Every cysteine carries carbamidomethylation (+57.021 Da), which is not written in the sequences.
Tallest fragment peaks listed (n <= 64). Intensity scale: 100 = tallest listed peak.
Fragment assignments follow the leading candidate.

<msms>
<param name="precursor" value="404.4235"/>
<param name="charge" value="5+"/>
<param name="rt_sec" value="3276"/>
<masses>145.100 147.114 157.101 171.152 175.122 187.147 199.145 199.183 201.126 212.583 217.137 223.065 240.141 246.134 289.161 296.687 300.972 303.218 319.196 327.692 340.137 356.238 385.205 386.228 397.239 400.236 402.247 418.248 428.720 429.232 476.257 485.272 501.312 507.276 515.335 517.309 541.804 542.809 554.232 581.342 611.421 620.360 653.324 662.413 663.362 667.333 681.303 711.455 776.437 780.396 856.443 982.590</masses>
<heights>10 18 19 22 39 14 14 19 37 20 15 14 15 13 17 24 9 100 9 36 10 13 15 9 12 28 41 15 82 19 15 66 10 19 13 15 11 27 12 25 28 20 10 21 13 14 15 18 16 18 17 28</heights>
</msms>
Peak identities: 175.122 y1 | 303.218 y2 | 418.248 y3 | 517.309 y4 | 327.692 y5^2 | 385.205 y6^2 | 856.443 y7 | 428.720 y7^2 | 485.272 y8^2 | 541.804 y9^2 | 157.101 b2 | 663.362 b8 | 776.437 b9 | 400.236 y3-H2O | 476.257 y8-H2O^2
Sequence: GVAGAHGLLCLLSDHVDKR, 0.99
PTMs: only the fixed ones; Formula: C86H144N28O26S; Theoretical neutral mass: 2017.0527 Da; Bonds covered: 12 of 18; Order taken from the database: G1-V2, A3-L8

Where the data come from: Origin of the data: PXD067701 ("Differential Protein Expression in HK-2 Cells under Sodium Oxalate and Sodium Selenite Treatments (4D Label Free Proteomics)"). The sample under study is from Homo sapiens. Recorded for this sample: strain: HK-2; material: cells. The digesting enzyme was trypsin. Recorded with HCD fragmentation (instrument: Q Exactive).